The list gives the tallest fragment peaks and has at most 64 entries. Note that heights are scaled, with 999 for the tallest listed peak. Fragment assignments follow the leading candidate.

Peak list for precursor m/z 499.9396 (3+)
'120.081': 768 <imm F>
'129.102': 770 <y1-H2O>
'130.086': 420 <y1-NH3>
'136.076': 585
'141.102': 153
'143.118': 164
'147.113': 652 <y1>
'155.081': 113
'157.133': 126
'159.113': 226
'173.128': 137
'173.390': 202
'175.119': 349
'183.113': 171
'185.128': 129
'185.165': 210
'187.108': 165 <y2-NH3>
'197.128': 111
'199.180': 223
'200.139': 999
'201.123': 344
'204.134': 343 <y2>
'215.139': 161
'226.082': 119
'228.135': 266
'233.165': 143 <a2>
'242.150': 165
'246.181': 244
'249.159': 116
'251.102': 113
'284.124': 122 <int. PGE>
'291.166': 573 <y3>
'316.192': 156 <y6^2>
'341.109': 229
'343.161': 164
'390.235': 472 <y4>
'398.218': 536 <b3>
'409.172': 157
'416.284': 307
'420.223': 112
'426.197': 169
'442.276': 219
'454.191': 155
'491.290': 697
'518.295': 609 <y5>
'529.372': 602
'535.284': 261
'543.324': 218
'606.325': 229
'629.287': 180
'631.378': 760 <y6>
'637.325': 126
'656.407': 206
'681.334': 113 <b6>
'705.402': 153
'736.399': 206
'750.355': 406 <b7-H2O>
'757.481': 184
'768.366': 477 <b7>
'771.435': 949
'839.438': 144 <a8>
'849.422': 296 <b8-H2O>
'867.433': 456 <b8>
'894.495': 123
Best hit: FLHPGESVIQVSGK
ID confidence: 0.99
Modifications: none
Formula: C68H108N18O20
Precursor error: -1.2 ppm
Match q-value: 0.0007
Observed mass: 1496.797 Da
Residues the ladder does not order: F1-H3, P4-E6

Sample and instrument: Fecal microbes isolated by differential centrifugation; triflic acid protein extraction, reduction, alkylation, trypsin digestion (or FP-probe streptavidin enrichment); C18 desalting; 4 h nano C18 gradient; Orbitrap Fusion DDA, MS1 120K, MS2 30K. Sample conditions: organism: human gut microbiota; material: fecal microbes (stool). The peptides result from digestion with trypsin. The mass spectrometer used was Orbitrap Fusion, with HCD as the fragmentation method.